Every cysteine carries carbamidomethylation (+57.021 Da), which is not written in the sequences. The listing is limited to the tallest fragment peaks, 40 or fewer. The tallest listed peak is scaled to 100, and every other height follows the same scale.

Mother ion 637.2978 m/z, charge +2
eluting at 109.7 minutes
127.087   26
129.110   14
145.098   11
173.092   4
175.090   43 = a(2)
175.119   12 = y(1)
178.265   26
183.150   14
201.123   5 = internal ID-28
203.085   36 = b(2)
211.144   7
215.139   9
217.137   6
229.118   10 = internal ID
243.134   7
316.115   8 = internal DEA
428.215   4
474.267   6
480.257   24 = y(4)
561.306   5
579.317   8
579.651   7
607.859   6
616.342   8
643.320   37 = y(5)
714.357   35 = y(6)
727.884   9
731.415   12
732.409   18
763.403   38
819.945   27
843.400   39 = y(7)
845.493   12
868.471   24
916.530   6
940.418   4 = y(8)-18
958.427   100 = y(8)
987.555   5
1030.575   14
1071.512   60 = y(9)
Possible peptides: {"AMIDEAYGTFR": "confident, 99%"}
Mods: none
Formula: C56H84N14O18S
Calculated monoisotopic mass: 1272.5809 Da
Error: +0.1 ppm
Cleavages seen: 7 of 10
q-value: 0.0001
From protein: Threonine synthase (thrC, Q2KBJ6)
Protein positions: 77-87
Species: Rhizobium etli
Order not shown by the fragments: A1-M2, G8-F10

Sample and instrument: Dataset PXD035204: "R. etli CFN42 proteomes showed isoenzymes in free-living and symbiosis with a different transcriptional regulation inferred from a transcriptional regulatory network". Biological source: Rhizobium etli CFN 42. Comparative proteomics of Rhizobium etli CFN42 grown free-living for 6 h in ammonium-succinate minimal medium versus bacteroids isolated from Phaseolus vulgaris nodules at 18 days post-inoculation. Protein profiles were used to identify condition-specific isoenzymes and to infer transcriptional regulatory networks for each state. The sample: strain: CFN42; material: free-living cells; setting: free-living culture; time: 6 h growth; medium: minimal medium with ammonium chloride and succinate. Protease for the digest: trypsin. Instrument: LTQ; fragmentation: HCD.